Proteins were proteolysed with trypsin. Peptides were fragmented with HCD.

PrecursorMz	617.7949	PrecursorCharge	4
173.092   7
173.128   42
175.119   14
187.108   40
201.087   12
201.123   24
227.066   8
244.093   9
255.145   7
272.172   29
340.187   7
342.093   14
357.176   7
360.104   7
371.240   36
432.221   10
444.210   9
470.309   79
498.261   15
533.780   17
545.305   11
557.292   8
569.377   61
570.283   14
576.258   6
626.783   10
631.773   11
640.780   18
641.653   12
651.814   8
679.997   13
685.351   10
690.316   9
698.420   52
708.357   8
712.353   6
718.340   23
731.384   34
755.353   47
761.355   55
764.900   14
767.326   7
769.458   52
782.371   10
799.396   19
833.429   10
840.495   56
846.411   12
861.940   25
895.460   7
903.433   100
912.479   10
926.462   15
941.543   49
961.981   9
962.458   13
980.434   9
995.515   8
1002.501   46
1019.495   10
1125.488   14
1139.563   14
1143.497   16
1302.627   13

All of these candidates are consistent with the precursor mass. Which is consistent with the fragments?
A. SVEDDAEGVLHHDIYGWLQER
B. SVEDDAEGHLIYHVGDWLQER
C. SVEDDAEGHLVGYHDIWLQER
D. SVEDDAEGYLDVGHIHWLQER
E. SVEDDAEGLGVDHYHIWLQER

SVEDDAEGHLIYHVGDWLQER, listed as B.

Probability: 99%
Assigned peaks: 175.119: y1 +R, 432.221: y3 +QE, 545.305: y4 +L, 731.384: y5 +W, 846.411: y6 +D, 903.433: y7 +G, 1002.501: y8 +V, 1139.563: y9 +H, 570.283: y9++, 1302.627: y10 +Y, 651.814: y10++, 708.357: y11++ +I, 764.900: y12++ +L, 833.429: y13++ +H, 861.940: y14++ +G, 926.462: y15++ +E, 961.981: y16++ +A, 641.653: y16+++, 1019.495: y17++ +D, 679.997: y17+++, 718.340: y18+++ +D, 761.355: y19+++ +E, 187.108: b2 +SV, 342.093: internal EDD-H2O, 360.104: internal EDD